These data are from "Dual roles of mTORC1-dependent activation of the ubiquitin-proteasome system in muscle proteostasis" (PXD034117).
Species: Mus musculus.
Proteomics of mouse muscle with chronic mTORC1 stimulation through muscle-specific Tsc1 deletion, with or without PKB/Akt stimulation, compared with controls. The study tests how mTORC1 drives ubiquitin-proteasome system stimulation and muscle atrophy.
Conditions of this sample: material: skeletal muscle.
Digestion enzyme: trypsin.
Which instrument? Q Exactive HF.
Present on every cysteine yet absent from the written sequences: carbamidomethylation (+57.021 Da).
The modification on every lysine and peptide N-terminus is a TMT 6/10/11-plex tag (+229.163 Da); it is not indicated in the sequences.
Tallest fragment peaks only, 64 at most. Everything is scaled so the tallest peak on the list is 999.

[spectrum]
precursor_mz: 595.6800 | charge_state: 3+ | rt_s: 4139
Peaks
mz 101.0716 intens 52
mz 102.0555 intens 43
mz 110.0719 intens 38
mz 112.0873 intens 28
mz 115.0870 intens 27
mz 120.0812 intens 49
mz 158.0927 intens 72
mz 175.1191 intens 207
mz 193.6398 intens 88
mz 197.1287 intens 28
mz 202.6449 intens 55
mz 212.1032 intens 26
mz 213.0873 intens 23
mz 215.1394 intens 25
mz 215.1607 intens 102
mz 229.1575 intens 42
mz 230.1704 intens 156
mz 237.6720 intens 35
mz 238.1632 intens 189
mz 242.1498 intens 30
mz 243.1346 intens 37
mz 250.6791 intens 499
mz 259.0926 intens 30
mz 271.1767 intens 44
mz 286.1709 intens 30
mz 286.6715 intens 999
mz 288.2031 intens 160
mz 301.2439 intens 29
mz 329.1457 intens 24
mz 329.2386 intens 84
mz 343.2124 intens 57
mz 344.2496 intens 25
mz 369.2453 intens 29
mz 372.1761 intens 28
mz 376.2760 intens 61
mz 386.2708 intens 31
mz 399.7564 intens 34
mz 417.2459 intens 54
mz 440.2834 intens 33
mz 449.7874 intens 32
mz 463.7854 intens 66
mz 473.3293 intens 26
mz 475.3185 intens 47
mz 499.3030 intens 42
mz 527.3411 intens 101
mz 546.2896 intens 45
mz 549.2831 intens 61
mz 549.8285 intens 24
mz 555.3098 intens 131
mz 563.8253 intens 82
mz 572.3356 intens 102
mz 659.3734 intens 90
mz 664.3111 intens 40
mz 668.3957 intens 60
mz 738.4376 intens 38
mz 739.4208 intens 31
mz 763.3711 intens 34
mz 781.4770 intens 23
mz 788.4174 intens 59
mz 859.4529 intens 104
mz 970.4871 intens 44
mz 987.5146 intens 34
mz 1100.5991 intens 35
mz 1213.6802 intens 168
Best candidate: RAN(+0.98)LLQAEIEELR (high, 90%)
Modifications: deamidation on N3; Theoretical neutral mass: 1783.9995 Da; Error: +10.4 ppm; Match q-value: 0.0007; Measured neutral mass: 1784.018 Da; Order taken from the database: none
Peak assignments:
imm(Q) 101.0716
imm(E) 102.0555
imm(R-17) 112.0873
y1-17 158.0927
y1 175.1191
b1^2 193.6398
EI-28 internal 215.1394
b2^2 229.1575
intact tag 230.1704
LQ internal 242.1498
EI internal 243.1346
EE internal 259.0926
y2-17 271.1767
b3^2 286.6715
y2 288.2031
QAE internal 329.1457
b4^2 343.2124
EIE internal 372.1761
b1 386.2708
b5^2 399.7564
y3 417.2459
b2-17 440.2834
b6^2 463.7854
b7^2 499.3030
y4 546.2896
b3-17 555.3098
b8^2 563.8253
b3 572.3356
y5 659.3734
b4-17 668.3957
b5-17 781.4770
y6 788.4174
y7 859.4529
y8-17 970.4871
y8 987.5146
y9 1100.5991
y10 1213.6802